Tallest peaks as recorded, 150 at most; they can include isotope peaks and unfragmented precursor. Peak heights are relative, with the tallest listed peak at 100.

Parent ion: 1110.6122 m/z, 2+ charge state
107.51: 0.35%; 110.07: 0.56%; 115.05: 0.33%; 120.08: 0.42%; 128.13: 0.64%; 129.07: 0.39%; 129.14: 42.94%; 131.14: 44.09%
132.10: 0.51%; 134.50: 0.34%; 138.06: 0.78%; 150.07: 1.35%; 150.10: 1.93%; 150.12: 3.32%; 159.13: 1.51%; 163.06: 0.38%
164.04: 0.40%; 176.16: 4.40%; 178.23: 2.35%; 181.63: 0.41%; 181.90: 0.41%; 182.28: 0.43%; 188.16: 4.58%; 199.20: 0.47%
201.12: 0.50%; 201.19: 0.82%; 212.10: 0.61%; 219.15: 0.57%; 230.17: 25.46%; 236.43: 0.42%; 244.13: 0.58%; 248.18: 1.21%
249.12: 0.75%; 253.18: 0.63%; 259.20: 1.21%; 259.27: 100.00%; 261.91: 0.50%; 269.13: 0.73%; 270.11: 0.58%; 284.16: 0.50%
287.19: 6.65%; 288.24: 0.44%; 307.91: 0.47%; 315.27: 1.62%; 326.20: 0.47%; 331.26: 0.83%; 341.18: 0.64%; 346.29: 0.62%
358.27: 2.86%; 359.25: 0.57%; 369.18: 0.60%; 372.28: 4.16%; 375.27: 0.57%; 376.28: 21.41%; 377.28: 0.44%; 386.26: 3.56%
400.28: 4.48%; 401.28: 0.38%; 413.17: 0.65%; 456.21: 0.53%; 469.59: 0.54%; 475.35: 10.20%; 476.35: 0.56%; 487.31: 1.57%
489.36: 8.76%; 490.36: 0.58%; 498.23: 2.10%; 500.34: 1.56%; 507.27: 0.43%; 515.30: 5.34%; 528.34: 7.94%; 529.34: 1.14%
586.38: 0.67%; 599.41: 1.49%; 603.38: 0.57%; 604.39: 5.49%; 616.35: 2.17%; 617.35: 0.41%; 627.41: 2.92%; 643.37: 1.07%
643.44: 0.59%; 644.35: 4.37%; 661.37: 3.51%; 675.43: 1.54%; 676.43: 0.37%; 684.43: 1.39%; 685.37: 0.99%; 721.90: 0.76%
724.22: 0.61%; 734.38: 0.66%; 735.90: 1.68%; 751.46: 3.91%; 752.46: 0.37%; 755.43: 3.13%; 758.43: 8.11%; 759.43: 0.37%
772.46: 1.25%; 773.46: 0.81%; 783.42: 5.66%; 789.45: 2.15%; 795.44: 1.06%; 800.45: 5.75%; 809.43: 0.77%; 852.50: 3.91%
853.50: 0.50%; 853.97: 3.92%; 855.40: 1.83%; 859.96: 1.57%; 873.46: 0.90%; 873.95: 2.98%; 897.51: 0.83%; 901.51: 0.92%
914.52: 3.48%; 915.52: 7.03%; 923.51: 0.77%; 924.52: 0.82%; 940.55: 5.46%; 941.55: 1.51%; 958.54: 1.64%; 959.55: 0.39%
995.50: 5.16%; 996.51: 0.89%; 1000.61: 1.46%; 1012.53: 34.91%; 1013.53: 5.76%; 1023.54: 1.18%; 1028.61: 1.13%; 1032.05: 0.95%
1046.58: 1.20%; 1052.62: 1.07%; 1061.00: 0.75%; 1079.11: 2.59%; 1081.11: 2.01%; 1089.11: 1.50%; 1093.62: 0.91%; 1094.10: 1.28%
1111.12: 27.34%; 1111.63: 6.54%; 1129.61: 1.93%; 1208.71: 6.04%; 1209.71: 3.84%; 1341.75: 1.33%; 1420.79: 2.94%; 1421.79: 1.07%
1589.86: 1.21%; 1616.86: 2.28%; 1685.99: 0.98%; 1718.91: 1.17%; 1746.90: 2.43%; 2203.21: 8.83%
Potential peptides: {"(tmt)-GVEERPDGVTVTFEVK(tmt)": 0.90}
Modifications: a TMT 6/10/11-plex tag on the N-terminus and a TMT 6/10/11-plex tag on K16; Elemental formula: C93[13C]8H164N22[15N]2O31; Calculated mass: 2219.2203 Da; Mass error: -4.7 ppm; Backbone bonds with an ion: 13 of 15; From protein: Dihydrolipoyl dehydrogenase (pdhD, P21880); Position in protein: 243-258; Species: Bacillus subtilis; Neutral mass: 2219.210 Da; Residues whose order the peaks leave open: G8-V9, T10-V11
Marked peaks: Imm-F at 120.08, reporter ion at 128.13, reporter ion at 129.14, reporter ion at 131.14, tag ion at 230.17, a1 at 259.20, internal PDG at 270.11, b1 at 287.19, a2 at 358.27, y1-NH3 at 359.25, y1 at 376.28, y1 M+1 at 377.28, b2 at 386.26, y2 at 475.35, y2 M+1 at 476.35, a3 at 487.31, internal ERPD at 498.23, b3 at 515.30, y3-H2O at 586.38, y3 at 604.39, a4 at 616.35, a4 M+1 at 617.35, b4 at 644.35, y4 at 751.46, y4 M+1 at 752.46, a5 at 772.46, a5 M+1 at 773.46, b5-NH3 at 783.42, b5 at 800.45, y5 at 852.50, y5 M+1 at 853.50, b14^2 at 873.46, b6 at 897.51, b7-NH3 at 995.50, b7-NH3 M+1 at 996.51, b7 at 1012.53, b7 M+1 at 1013.53, y7 at 1052.62, y9 at 1208.71, y9 M+1 at 1209.71, y11 at 1420.79, y11 M+1 at 1421.79, b13 at 1616.86
Likely co-fragmented peptide: (tmt)-GIQVGTEIM(ox)SGPEADIK(tmt)/2 at m/z 1110.11, with b2 at 400.28, y2 at 489.36, b3 at 528.34, b4 at 627.41, y4 at 675.43, b5 at 684.43, b7 at 914.52, y7 at 958.54

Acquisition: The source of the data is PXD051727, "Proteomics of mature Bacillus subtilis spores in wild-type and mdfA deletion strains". Sampled organism(s): Bacillus subtilis PY79. Experimental condition: strain: PY79; material: mature spores; extract: high pH reversed-phase peptide fraction; fraction: 3. Digestion of the proteins employed trypsin. The mass spectrometer was Orbitrap Fusion.